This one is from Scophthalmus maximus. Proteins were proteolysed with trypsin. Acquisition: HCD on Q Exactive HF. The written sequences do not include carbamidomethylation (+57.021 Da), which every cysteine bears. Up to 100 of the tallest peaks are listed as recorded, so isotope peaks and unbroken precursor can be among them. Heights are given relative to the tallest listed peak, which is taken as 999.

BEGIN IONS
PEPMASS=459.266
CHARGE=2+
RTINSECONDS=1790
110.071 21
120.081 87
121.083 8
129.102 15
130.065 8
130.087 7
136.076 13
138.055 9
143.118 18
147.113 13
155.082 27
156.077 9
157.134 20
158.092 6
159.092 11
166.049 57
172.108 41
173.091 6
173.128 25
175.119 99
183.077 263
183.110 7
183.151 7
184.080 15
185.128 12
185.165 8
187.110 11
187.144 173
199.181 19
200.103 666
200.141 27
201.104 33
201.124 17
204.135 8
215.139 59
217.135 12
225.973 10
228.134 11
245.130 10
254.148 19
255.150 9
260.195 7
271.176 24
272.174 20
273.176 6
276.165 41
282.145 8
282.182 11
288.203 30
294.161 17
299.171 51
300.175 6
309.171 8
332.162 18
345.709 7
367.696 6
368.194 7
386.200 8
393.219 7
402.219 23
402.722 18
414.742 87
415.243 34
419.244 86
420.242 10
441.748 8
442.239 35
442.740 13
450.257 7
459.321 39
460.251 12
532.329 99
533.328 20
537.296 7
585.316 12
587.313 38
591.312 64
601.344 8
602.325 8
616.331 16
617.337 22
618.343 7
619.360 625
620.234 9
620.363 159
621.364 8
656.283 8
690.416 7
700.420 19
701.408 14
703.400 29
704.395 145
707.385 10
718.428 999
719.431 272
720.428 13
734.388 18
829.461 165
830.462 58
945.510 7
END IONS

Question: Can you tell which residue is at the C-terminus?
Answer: The residue is arginine (R).

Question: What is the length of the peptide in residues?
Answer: 8 residues long.

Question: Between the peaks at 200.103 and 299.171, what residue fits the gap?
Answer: The residue matching the gap of 99.068 is valine (V), residue mass 99.068.

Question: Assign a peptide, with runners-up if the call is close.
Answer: AQVSLMIR
Match confidence: 99%

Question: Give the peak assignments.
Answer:
175.119: y_1
288.203: y_2
419.244: y_3
532.329: y_4
619.360: y_5
718.428: y_6
200.103: b_2
299.171: b_3
386.200: b_4
158.092: y_1-NH3
402.219: y_3-NH3
601.344: y_5-H2O
700.420: y_6-H2O
701.408: y_6-NH3
829.461: y_7-NH3
414.742: y_7-H2O++
183.077: b_2-NH3
282.145: b_3-NH3
368.194: b_4-H2O
172.108: a_2
271.176: a_3
450.257: prec-H2O++
173.128: int SL-CO
200.141: int QV-CO
201.124: int SL
217.135: int LM-CO
228.134: int QV
245.130: int LM
332.162: int SLM
184.080: b_2-NH3 13C
201.104: b_2 13C
300.175: b_3 13C
415.243: y_7-H2O++ 13C
533.328: y_4 13C
620.363: y_5 13C
621.364: y_5 13C2
719.431: y_6 13C
720.428: y_6 13C2
830.462: y_7-NH3 13C

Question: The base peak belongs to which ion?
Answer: mz=718.428; ion=y_6; description=the last 6 residues (VSLMIR), charge 1+

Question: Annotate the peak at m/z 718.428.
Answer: The peak at m/z 718.428 comes from y_6, that is, the last 6 residues (VSLMIR), charge 1+.

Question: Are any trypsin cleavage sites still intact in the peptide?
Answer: No.

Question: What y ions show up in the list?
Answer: y1, y2, y3, y4, y5 and y6.